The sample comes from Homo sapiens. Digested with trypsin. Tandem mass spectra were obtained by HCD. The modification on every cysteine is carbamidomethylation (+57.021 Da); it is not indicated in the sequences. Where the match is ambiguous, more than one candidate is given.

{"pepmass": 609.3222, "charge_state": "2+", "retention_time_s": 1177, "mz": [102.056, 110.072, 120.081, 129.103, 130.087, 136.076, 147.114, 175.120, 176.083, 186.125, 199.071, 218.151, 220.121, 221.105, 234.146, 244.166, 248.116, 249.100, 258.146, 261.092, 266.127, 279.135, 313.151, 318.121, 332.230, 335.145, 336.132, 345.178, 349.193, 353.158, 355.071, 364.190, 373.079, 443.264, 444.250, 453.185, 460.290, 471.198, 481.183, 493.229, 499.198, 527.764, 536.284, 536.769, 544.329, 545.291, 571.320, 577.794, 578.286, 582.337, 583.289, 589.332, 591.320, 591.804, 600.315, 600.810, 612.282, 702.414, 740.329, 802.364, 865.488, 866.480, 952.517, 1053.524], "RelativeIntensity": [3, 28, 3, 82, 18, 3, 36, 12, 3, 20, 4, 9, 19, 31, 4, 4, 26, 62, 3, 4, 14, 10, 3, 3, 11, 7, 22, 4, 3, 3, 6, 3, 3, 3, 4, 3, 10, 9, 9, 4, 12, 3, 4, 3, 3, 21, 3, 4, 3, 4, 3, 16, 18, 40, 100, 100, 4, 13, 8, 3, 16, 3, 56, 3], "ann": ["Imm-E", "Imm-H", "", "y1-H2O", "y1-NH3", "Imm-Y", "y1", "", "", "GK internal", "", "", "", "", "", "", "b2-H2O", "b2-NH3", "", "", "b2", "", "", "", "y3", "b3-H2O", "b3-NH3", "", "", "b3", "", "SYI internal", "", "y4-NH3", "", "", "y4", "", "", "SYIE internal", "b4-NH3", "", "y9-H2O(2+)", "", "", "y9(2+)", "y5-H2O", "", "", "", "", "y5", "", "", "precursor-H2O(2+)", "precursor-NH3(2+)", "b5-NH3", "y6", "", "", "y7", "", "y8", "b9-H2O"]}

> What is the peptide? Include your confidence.
QHSYIEQGKK [99%]